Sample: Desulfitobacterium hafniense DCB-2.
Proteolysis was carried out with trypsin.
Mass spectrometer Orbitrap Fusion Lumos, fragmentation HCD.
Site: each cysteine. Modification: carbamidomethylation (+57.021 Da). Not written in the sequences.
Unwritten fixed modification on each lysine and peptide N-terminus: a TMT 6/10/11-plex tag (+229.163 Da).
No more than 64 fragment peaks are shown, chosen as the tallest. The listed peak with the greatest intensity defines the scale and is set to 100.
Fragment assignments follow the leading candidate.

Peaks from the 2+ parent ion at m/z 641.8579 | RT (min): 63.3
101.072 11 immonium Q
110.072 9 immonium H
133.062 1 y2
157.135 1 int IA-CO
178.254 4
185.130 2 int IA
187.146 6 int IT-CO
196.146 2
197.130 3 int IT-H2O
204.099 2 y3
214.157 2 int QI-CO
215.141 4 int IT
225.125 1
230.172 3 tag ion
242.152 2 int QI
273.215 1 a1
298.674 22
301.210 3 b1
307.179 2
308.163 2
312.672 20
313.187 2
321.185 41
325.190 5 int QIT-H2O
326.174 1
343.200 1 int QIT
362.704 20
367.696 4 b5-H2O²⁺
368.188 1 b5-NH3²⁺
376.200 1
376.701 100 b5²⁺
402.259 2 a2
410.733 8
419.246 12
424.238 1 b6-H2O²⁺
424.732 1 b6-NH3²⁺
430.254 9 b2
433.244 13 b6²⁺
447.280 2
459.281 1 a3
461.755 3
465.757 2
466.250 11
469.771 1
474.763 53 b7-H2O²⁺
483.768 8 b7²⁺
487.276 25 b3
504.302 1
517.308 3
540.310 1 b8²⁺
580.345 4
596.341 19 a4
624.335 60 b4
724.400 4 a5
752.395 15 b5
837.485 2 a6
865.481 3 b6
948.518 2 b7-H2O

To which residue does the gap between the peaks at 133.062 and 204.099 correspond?
The interval measures 71.037 and matches alanine (A), residue mass 71.037.

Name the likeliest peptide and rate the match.
AEGHQITIAGG
Estimated probability: 99%

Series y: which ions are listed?
y2 and y3.

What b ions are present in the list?
b1, b2, b3, b4, b5, b6, b7 and b8.

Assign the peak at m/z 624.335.
m/z 624.335 is due to b4, that is, the first 4 residues (AEGH), charge 1+.

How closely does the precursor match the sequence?
The m/z should be 641.8513 in theory, so the error is +10.3 ppm.